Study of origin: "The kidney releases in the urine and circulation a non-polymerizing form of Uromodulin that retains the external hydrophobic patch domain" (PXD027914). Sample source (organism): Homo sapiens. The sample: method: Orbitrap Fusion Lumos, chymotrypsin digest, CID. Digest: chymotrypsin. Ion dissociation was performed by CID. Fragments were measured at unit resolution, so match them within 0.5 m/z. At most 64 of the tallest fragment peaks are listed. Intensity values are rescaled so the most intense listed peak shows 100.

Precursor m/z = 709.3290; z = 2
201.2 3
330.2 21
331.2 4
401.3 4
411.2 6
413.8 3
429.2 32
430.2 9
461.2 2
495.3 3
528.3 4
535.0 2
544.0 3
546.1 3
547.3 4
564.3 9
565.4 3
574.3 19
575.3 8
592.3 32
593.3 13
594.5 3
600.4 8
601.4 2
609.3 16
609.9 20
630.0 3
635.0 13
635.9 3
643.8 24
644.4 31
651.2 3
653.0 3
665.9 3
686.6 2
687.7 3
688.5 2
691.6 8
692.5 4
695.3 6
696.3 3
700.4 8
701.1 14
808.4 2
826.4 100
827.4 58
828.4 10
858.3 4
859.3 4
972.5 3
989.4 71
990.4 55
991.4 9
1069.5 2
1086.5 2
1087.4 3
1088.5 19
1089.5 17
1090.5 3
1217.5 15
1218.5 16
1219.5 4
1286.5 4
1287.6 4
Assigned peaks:
826.4: y7
413.8: y7(2+)
989.4: y8 +Y
495.3: y8(2+)
1088.5: y9 +V
1217.5: y10 +E
609.3: y10(2+)
665.9: y11(2+) +I
201.2: b2 +SI
330.2: b3 +E
429.2: b4 +V
592.3: b5 +Y
1286.5: b11
643.8: b11(2+)
808.4: y7-18
411.2: b4-18
574.3: b5-18
635.0: b11-18(2+)
401.3: a4
564.3: a5
700.4: parent-18(2+)
701.1: parent-17(2+)
430.2: b4 isotope
575.3: b5-18 isotope
593.3: b5 isotope
827.4: y7 isotope
990.4: y8 isotope
Shortlist:
  SIEVYPEDHSEL 0.99
Modifications: none
Theoretical neutral mass: 1416.6409 Da
Error: +1.8 ppm
Backbone bonds with an ion: 6 of 11
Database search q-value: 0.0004
Protein's organism: Homo sapiens
Measured neutral mass: 1416.643 Da
Order taken from the database: P6-E11